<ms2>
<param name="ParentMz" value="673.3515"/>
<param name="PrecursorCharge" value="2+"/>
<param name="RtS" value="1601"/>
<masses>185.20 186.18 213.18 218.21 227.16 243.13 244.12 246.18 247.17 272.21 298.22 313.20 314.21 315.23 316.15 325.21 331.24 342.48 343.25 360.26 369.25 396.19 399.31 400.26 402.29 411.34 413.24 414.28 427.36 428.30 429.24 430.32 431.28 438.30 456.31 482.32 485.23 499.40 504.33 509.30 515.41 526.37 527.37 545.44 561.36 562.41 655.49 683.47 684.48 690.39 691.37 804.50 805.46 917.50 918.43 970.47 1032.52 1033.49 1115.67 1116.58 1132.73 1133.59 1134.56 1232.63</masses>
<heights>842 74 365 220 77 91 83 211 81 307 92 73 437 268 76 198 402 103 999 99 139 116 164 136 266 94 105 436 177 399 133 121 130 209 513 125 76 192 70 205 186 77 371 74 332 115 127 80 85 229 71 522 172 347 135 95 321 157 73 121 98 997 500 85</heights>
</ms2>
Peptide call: IVTDLNEGSGNVK
Estimated confidence: confident
Other possibilities: none
Molecular formula: C56H96N16O22 | Precursor error: -0.0 ppm | Order not shown by the fragments: S9-G10, V12-K13
Peak assignments:
- y3-NH3, 343.25
- y11, 1133.59
- a2, 185.20
- y8, 804.50
- y11+i, 1134.56
- b3, 314.21
- b2, 213.18
- y9, 917.50
- y6, 561.36
- y10, 1032.52
- y7, 690.39
- y2, 246.18
- y8+i, 805.46
- y4-H2O, 399.31
- y10+i, 1033.49
- y9+i, 918.43
- b4, 429.24
- y11-NH3, 1116.58
- y6+i, 562.41
- y3, 360.26
- b4-H2O, 411.34
- y12, 1232.63
- y11-H2O, 1115.67
- y7+i, 691.37
- y5, 504.33

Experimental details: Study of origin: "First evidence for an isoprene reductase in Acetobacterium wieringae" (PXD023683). Recorded for this sample: organism: enrichment culture (Acetobacterium wieringae and Comamonas sp.); material: cells; medium: H2/bicarbonate minimal medium; treatment: no isoprene; time: 10 days. Proteins were proteolysed with trypsin. Instrument and fragmentation method: Orbitrap Fusion Lumos, HCD. MS2 resolution: low (0.5 m/z tolerance).